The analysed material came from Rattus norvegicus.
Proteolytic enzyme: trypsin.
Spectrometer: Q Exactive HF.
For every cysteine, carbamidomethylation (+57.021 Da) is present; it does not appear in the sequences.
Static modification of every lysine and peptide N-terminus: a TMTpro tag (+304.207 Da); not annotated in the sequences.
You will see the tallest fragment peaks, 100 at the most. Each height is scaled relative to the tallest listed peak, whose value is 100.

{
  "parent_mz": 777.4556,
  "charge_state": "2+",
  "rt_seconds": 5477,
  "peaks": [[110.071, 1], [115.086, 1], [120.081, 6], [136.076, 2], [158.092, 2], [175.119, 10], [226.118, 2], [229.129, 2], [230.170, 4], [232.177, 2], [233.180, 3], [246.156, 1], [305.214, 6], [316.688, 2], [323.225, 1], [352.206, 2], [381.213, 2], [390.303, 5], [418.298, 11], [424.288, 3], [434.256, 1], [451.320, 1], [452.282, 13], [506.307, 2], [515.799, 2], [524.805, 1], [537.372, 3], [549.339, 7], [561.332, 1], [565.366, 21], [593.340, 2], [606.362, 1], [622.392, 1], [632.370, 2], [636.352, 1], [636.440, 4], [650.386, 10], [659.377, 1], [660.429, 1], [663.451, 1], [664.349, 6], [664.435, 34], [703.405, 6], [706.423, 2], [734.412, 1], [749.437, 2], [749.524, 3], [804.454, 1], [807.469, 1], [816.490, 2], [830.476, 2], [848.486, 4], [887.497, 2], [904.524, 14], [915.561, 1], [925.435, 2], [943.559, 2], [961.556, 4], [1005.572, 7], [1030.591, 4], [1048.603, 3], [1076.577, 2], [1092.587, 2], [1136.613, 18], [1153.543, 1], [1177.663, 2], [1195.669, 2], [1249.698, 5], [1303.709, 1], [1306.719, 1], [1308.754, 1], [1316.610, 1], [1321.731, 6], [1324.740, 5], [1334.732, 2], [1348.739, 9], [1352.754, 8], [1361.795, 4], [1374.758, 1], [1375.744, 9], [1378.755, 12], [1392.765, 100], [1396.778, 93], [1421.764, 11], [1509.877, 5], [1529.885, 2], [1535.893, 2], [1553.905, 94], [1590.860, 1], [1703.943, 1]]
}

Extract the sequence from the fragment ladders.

The precursor at m/z 777.4556 with charge 2+ has a neutral mass of 1552.897 Da.

y series | from C-terminus | start H2O + H+ (19.018):
y1 175.119: +156.101 = R
y2 246.156: +71.037 = A
y4 506.307: +260.151 = a gap that may be F + L/I (this step gives no order)
y5 593.340: +87.033 = S
y6 706.423: +113.083 = L/I
y7 807.469: +101.046 = T
y8 904.524: +97.055 = P
y9 1005.572: +101.048 = T
y10 1136.613: +131.041 = M
The gap from the last y ion to the whole peptide (MH+) is 417.29, which corresponds to L/I with the terminal +304.21

b series from the N-terminal end, starting value H+ (1.007):
b1 418.298: +417.291 = L/I with the terminal +304.21
b2 549.339: +131.041 = M
b3 650.386: +101.047 = T
b5 848.486: +198.100 = a gap that may be P + T (this step gives no order)
b7 1048.603: +200.117 = a gap that may be L/I + S, or T + V (this step gives no order)
b8 1195.669: +147.066 = F
b9 1308.754: +113.085 = L/I
How far from the last b ion to MH+ minus water? 227.14 = a gap that may be A + R, or L/I + N, or Q + V (this step gives no order)

The peptide in the match is LMTPTLSFLAR, at 1552.897 Da by calculation. These steps cannot tell L from I.

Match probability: 99%
Fragment matches: 175.119: y1 | 246.156: y2 | 506.307: y4 | 593.340: y5 | 706.423: y6 | 807.469: y7 | 904.524: y8 | 1005.572: y9 | 1136.613: y10 | 418.298: b1 | 549.339: b2 | 650.386: b3 | 848.486: b5 | 1048.603: b7 | 1195.669: b8 | 1308.754: b9 | 158.092: y1-NH3 | 229.129: y2-NH3 | 887.497: y8-NH3 | 632.370: b3-H2O | 830.476: b5-H2O | 943.559: b6-H2O | 1030.591: b7-H2O | 1177.663: b8-H2O | 390.303: a1 | 622.392: a3 | 1553.905: precursor | 659.377: int PTLSFL | 120.081: imm. F | 305.214: tag ion